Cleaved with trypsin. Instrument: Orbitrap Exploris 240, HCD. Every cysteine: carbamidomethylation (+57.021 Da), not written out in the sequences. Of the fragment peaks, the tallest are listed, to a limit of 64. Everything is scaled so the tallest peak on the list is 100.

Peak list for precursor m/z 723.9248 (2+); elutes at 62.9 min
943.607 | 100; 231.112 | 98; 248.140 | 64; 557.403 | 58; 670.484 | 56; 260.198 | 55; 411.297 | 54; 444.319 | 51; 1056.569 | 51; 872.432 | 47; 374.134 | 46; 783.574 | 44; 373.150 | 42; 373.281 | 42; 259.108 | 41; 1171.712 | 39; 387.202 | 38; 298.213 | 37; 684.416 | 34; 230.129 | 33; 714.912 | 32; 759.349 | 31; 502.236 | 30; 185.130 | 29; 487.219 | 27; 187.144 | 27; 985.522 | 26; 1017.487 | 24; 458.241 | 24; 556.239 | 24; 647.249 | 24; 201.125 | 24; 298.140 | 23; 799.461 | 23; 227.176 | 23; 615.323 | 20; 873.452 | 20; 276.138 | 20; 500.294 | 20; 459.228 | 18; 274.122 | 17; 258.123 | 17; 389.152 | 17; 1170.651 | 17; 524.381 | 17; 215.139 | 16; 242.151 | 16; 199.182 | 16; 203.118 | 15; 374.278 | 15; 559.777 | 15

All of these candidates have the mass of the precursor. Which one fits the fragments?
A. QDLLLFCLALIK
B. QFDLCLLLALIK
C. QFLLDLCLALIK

The answer is B. The matched b and y ions number 4 for A, 9 for B and 6 for C.

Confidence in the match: confident, 99%
Interpreted peaks: 260.198 is y2 | 373.281 is y3 | 444.319 is y4 | 557.403 is y5 | 670.484 is y6 | 783.574 is y7 | 943.607 is y8 | 1171.712 is y10 | 276.138 is b2 | 258.123 is b2-H2O | 259.108 is b2-NH3 | 373.150 is b3-H2O | 374.134 is b3-NH3 | 487.219 is b4-NH3 | 647.249 is b5-NH3 | 759.349 is b6-H2O | 872.432 is b7-H2O | 985.522 is b8-H2O | 1056.569 is b9-H2O | 248.140 is a2 | 714.912 is p-H2O^2 | 185.130 is internal LA | 199.182 is internal LL-CO | 227.176 is internal LL | 274.122 is internal LC | 298.213 is internal LLA | 389.152 is internal DLC | 411.297 is internal LLLA | 500.294 is internal LCLL | 502.236 is internal DLCL